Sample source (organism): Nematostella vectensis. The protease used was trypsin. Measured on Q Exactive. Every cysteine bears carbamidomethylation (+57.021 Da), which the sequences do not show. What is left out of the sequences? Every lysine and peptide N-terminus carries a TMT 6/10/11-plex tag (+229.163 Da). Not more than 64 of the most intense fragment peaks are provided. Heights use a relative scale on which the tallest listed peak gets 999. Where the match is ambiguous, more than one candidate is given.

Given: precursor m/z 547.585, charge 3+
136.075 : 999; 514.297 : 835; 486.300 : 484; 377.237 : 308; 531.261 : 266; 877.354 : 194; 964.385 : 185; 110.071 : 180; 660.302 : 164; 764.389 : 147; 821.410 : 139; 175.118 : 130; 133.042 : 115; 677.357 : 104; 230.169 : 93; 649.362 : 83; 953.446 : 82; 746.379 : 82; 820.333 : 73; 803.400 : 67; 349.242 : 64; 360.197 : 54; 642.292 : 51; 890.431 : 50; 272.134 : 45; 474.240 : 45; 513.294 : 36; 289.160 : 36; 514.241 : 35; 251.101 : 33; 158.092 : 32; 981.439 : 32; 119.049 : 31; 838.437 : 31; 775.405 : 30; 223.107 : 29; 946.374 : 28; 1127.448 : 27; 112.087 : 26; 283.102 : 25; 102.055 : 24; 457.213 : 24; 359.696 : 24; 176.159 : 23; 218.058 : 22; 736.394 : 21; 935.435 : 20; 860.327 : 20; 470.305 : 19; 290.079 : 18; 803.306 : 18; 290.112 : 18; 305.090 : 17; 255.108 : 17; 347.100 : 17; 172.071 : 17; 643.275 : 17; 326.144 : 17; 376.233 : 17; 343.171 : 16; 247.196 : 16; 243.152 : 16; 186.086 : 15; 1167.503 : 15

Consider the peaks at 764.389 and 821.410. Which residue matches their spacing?
The two peaks differ by 57.021; this matches glycine (G), residue mass 57.021.

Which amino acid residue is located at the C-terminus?
Arginine, symbol R.

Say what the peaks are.
y1 +R (175.118), y2 +N (289.160), y3 +A (360.197), y4 +N (474.240), y5 +G (531.261), y6 +E (660.302), y7 +C (820.333), y8 +G (877.354), y9 +S (964.385), y10 +Y (1127.448), b1 +F (377.237), b2 +H (514.297), b3 +Y (677.357), b4 +S (764.389), b5 +G (821.410), b6 +C (981.439), b8 +EG (1167.503), y1-NH3 (158.092), y2-NH3 (272.134), y3-NH3 (343.171), y4-NH3 (457.213), y6-H2O (642.292), y6-NH3 (643.275), y7-NH3 (803.306), y8-NH3 (860.327), y9-H2O (946.374), b4-H2O (746.379), b5-H2O (803.400), a1 (349.242), a2 (486.300), a3 (649.362), a4 (736.394), a6 (953.446), int(GN) (172.071), int(NA) (186.086), int(GC) (218.058), int(YS-CO) (223.107), int(YS) (251.101), int(CE) (290.079), int(SGC) (305.090), int(GCE) (347.100), imm. E (102.055), imm. H (110.071), imm. R-NH3 (112.087), imm. C(cam) (133.042), imm. Y (136.075), whole tag (230.169)

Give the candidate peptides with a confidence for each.
1. FHYSGCEGNANR (prob. 0.99)

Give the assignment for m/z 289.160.
The annotation at m/z 289.160 is y2, which stands for the last 2 residues (NR), charge 1+.